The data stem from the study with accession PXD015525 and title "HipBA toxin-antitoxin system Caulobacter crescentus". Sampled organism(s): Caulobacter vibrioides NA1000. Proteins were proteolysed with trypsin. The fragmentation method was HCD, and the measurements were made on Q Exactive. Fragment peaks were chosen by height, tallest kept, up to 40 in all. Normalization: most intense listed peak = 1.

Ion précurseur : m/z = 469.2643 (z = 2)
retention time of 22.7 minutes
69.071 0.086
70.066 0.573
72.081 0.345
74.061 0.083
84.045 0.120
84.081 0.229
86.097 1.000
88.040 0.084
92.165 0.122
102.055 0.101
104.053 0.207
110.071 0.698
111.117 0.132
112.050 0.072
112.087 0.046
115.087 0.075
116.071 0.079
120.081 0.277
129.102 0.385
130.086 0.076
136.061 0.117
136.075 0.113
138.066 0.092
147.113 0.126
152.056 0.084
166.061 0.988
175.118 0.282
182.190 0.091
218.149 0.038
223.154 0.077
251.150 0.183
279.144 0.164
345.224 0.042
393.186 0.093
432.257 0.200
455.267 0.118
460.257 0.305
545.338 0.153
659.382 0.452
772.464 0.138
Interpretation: [+27.9949]-HLNLSGLR
Estimated confidence: 0.90
Calculated mass: 936.5141 Da
Intensity explained: 56%
Protein: Phosphoglucosamine mutase (glmM, B8GXK7)
Position in protein: 173-180
Species: Caulobacter vibrioides
Measured neutral mass: 936.514 Da
Stretches of unproven order: G6-L7
Annotated peaks: 86.097 [Imm-L/I] | 110.071 [Imm-H] | 112.087 [Imm-R-NH3] | 138.066 [a1] | 166.061 [b1] | 175.118 [y1] | 251.150 [a2] | 279.144 [b2] | 345.224 [y3] | 393.186 [b3] | 432.257 [y4] | 460.257 [precursor-H2O 2+] | 545.338 [y5] | 659.382 [y6] | 772.464 [y7]